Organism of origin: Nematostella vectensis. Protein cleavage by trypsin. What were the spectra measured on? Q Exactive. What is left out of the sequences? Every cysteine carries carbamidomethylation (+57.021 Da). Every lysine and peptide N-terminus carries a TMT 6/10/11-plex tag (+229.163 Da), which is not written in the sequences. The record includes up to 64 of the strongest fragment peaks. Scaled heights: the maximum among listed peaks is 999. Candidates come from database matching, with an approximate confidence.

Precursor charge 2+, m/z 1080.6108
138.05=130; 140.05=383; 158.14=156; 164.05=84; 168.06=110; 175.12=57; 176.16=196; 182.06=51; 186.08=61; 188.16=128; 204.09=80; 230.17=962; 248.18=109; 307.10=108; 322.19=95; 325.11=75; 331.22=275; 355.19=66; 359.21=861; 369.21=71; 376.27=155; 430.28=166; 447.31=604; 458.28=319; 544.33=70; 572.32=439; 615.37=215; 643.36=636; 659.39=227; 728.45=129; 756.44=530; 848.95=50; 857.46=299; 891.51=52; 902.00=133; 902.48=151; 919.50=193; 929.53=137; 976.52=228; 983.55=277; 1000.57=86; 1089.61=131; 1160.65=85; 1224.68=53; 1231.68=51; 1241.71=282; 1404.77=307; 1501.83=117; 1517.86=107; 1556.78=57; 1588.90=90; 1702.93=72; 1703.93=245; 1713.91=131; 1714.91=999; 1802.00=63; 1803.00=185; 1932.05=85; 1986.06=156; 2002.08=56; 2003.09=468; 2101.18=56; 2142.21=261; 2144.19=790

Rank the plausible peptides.
EVNALYGIAAGGRPDAK
Posterior probability: 99%

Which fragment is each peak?
- y(1)+, 376.27
- y(2)+, 447.31
- y(4)+, 659.39
- y(7)+, 929.53
- y(8)+, 1000.57
- y(11)+, 1241.71
- y(12)+, 1404.77
- y(13)+, 1517.86
- y(14)+, 1588.90
- y(15)+, 1702.93
- y(16)+, 1802.00
- b(1)+, 359.21
- b(2)+, 458.28
- b(3)+, 572.32
- b(4)+, 643.36
- b(5)+, 756.44
- b(6)+, 919.50
- b(7)+, 976.52
- b(8)+, 1089.61
- b(9)+, 1160.65
- b(10)+, 1231.68
- b(13)+, 1501.83
- b(15)+, 1713.91
- b(15)++, 857.46
- y(8)-NH3+, 983.55
- y(11)-NH3+, 1224.68
- b(6)-NH3+, 902.48
- b(15)-NH3++, 848.95
- a(1)+, 331.22
- a(2)+, 430.28
- a(3)+, 544.33
- a(4)+, 615.37
- a(5)+, 728.45
- a(6)+, 891.51
- tag ion, 230.17

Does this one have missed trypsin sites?
Missed sites: 0.

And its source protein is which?
VWFA domain-containing protein (NEMVEDRAFT_v1g207953, A7S7E3), residues 8239 to 8255.

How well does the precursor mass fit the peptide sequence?
Computed m/z 1080.6125, giving -1.6 ppm error.